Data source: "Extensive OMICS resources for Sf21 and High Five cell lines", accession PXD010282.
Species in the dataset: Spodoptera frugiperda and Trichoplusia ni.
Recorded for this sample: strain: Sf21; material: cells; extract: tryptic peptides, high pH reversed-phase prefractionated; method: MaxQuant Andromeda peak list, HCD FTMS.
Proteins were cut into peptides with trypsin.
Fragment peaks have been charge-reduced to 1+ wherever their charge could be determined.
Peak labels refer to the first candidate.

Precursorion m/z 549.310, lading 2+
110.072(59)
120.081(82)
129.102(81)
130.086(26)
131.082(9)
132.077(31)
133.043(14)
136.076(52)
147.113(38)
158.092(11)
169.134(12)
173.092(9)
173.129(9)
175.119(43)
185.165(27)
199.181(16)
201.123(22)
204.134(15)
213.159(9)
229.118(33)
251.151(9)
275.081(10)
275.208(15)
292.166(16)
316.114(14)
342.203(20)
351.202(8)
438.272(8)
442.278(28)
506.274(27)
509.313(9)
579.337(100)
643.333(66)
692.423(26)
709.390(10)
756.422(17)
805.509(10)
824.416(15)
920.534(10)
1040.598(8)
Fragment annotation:
y1 175.119
y4 506.274
y5 643.333
y6 756.422
b2 229.118
b3 342.203
y1-NH3 158.092
y4-CH4SO 442.278
y5-CH4SO 579.337
y6-CH4SO 692.423
y7-CH4SO 805.509
y8-CH4SO 920.534
a2 201.123
immonium H 110.072
ID: LDLLHAM[Oxidation]LR
Probability: 0.99
Modifications: oxidation on M7
Formula: C48H84N14O13S
Monoisotopic mass: 1096.6063 Da
Matched intensity: 46%
Bond coverage: 5 of 8
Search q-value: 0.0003
Protein match: Alkylated DNA repair protein alkB homolog 8 (LOC118263392, A0A9R0F4A7)
Position in protein: 438-446
Neutral mass: 1096.605 Da
Residues whose order the peaks leave open: L1-D2, A6-L8